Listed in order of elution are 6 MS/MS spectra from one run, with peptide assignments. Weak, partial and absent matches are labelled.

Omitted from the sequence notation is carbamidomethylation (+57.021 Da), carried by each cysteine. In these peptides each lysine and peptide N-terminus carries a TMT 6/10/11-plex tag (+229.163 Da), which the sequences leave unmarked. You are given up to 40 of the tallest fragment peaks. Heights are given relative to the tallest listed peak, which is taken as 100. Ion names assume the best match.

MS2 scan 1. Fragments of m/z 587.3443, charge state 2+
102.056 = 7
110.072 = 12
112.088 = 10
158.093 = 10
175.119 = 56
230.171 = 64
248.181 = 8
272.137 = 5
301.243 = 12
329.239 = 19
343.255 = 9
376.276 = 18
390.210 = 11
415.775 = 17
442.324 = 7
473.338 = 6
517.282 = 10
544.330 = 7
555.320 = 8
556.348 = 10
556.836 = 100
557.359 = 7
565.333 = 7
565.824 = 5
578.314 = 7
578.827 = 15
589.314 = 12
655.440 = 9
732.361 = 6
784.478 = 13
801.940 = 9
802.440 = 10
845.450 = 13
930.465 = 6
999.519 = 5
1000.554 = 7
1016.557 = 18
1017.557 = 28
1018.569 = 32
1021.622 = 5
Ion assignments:
| m/z | ion |
|---|---|
| 230.171 | tag ion |
| 175.119 | y1 |
| 329.239 | b1 |
| 578.827 | prec-NH3^2 |
| 845.450 | y7 |
| 784.478 | b5 |
| 301.243 | a1 |
| 390.210 | y3 |
| 158.093 | y1-NH3 |
| 112.088 | R-NH3 immonium |
| 655.440 | b4 |
| 442.324 | b2 |
| 102.056 | E immonium |
| 732.361 | y6 |
| 272.137 | y2-NH3 |
ID: VINVETNR, probability 0.99
Calculated mass: 1172.6716 Da
Source protein: Peptidylprolyl isomerase domain and WD repeat-containing protein 1 (Ppwd1, A6I5F6)

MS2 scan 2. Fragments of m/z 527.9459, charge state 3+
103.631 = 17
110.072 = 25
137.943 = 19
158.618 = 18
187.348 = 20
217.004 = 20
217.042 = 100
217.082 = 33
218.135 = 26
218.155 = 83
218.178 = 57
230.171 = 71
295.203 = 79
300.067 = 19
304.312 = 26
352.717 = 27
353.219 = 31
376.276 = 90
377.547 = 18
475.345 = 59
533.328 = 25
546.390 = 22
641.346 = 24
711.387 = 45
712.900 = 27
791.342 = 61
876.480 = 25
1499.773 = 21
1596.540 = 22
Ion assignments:
| m/z | ion |
|---|---|
| 376.276 | y1 |
| 230.171 | tag ion |
| 791.342 | b5 |
| 475.345 | y2 |
| 546.390 | y3 |
ID: MDEADASSAVK, probability 0.90
Calculated mass: 1580.8122 Da
Source protein: TAR DNA-binding protein 43 (Tardbp, A0A8I6GLU8)

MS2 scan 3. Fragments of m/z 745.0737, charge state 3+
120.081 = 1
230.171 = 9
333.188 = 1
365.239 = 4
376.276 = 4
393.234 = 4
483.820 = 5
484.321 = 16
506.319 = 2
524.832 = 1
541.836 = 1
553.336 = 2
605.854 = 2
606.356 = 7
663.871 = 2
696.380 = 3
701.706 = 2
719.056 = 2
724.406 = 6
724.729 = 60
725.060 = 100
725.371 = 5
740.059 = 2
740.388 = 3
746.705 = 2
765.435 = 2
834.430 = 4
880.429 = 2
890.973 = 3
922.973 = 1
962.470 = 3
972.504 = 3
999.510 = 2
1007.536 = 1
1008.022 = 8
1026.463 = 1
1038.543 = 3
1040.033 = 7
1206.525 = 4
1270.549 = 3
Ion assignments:
| m/z | ion |
|---|---|
| 230.171 | tag ion |
| 972.504 | b14-H2O^2 |
| 880.429 | b6 |
| 553.336 | y8^2 |
| 120.081 | F immonium |
| 524.832 | y7^2 |
ID: EAGYTEFTGPPQKPPR, probability 0.60

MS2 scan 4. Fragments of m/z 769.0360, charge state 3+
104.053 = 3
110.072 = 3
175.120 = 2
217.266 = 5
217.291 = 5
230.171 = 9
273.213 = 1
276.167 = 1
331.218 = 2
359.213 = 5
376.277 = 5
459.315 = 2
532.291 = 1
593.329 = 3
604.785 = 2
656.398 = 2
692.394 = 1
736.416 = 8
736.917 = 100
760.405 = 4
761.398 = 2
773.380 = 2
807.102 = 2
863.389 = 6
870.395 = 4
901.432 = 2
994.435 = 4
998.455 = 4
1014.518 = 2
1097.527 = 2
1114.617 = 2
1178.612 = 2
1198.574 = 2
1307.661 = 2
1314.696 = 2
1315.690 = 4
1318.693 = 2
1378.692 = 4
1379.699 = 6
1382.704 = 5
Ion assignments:
| m/z | ion |
|---|---|
| 230.171 | tag ion |
| 863.389 | b6 |
| 998.455 | y8 |
| 994.435 | b7 |
| 870.395 | y7 |
| 104.053 | M immonium |
| 1097.527 | y9 |
| 175.120 | y1 |
| 1198.574 | y10 |
| 532.291 | b3 |
| 276.167 | y2 |
ID: SSQSEDMLTVQSYNTETR, probability 0.90
Calculated mass: 2304.0743 Da
Source protein: Kelch-like protein 42 (Klhl42, D4A9Z3)

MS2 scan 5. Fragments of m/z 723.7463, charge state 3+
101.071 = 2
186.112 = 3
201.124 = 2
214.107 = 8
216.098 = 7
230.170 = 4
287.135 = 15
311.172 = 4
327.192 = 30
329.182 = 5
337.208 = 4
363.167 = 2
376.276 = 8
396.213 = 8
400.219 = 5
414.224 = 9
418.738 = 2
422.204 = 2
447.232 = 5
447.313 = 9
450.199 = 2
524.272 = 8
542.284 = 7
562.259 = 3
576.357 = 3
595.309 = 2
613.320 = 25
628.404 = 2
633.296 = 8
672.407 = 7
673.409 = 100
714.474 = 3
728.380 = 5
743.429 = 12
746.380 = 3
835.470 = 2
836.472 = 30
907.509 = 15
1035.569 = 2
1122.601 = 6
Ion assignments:
| m/z | ion |
|---|---|
| 376.276 | y1 |
| 728.380 | b8^2 |
| 230.170 | tag ion |
| 714.474 | y4 |
| 101.071 | Q immonium |
ID: KNEFSFEDPLQK, probability 0.60

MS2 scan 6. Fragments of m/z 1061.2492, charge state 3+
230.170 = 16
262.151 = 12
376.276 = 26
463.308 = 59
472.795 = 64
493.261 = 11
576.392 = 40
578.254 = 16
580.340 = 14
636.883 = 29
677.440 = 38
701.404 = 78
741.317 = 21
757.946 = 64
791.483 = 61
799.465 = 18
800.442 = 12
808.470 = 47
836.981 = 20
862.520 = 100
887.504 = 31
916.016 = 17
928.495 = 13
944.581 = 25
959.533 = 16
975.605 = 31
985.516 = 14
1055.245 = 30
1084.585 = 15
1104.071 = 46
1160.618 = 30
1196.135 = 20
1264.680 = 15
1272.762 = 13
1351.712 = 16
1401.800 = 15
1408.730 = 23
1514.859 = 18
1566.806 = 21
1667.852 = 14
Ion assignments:
| m/z | ion |
|---|---|
| 862.520 | y6 |
| 701.404 | b9^2 |
| 757.946 | b10^2 |
| 472.795 | b4^2 |
| 791.483 | y5 |
| 463.308 | y2 |
| 808.470 | b11^2 |
| 1104.071 | b17^2 |
| 576.392 | y3 |
| 677.440 | y4 |
| 887.504 | b13^2 |
| 975.605 | y7 |
| 1160.618 | b18^2 |
| 1055.245 | prec-H2O^3 |
| 636.883 | b8^2 |
| 376.276 | y1 |
| 944.581 | b4 |
| 1408.730 | y11 |
| 1566.806 | y13 |
| 836.981 | b12^2 |
| 1196.135 | b19^2 |
| 799.465 | b11-H2O^2 |
| 916.016 | b14^2 |
| 1351.712 | y10 |
| 959.533 | b15^2 |
| 230.170 | tag ion |
| 1264.680 | y9 |
| 1401.800 | b9 |
| 1667.852 | y14 |
| 580.340 | b7^2 |
| 1272.762 | b8 |
ID: IKEDGTGIELTGTGSCEIANTLSK, probability 0.98
Calculated mass: 3180.7156 Da

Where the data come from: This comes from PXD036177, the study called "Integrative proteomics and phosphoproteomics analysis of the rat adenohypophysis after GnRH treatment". The sample comes from Rattus norvegicus. Conditions of this sample: material: adenohypophysis; multiplexed conditions: negative control and GnRH (gonadorelin) treated. Protein cleavage by trypsin. Mass spectrometer Q Exactive HF, fragmentation HCD.